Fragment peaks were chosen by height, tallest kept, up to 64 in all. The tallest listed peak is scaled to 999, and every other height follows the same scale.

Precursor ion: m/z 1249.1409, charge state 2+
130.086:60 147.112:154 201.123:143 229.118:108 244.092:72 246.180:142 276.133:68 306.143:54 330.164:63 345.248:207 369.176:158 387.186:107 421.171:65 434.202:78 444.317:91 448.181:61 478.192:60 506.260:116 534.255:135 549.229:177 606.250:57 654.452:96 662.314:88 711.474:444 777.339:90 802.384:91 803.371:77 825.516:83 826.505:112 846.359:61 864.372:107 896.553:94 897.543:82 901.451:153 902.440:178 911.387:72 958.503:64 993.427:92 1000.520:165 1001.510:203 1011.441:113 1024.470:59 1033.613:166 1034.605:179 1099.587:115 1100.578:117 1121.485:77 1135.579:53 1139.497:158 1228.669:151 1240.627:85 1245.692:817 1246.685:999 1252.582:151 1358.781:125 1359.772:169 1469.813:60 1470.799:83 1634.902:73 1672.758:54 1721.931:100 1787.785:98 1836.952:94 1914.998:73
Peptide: DITGFQDSFQIPDHANGPLVVVK (confident, 99%)
Modifications: none | Chemical formula: C113H173N29O35 | Monoisotopic mass: 2496.2649 Da | Precursor mass error: +0.9 ppm | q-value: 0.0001 | Order taken from the database: D1-I2, P12-D13, P18-L19
Fragment matches: 130.086 -> y1-NH3; 147.112 -> y1; 201.123 -> a2; 229.118 -> b2; 244.092 -> internal QD; 246.180 -> y2; 276.133 -> internal FQ; 306.143 -> internal TGF; 330.164 -> b3; 345.248 -> y3; 369.176 -> b4-H2O; 387.186 -> b4; 434.202 -> internal TGFQ; 444.317 -> y4; 448.181 -> internal GFQD; 478.192 -> internal FQDS; 506.260 -> a5; 534.255 -> b5; 654.452 -> y6; 662.314 -> b6; 711.474 -> y7; 777.339 -> b7; 825.516 -> y8; 846.359 -> b8-H2O; 864.372 -> b8; 896.553 -> y9; 993.427 -> b9-H2O; 1011.441 -> b9; 1033.613 -> y10; 1121.485 -> b10-H2O; 1139.497 -> b10; 1228.669 -> y12-NH3; 1240.627 -> prec-NH3++; 1245.692 -> y12; 1246.685 -> y12 isotope; 1252.582 -> b11; 1358.781 -> y13; 1359.772 -> y13 isotope; 1469.813 -> y14-NH3; 1672.758 -> b15

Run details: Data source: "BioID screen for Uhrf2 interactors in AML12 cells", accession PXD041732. The analysed material came from Mus musculus. Cells lysed in BioID buffer; biotinylated proteins captured on streptavidin Dynabeads, washed, on-bead trypsin digestion overnight; peptides in 3% acetonitrile/0.1% formic acid analysed by LC-MS/MS on a Q Exactive HF. Sample details: strain: AML12; material: hepatocyte cell line cells; genotype: doxycycline-inducible Uhrf2-BioID; treatment: doxycycline + MG-132; dose: doxycycline 10 ug/ml, MG-132 5 uM; medium: DMEM, 10% FBS, 1% penicillin/streptomycin, 50 uM biotin; extract: streptavidin pull-down of biotinylated proteins. Digested with trypsin. Mass spectrometer used: Q Exactive HF.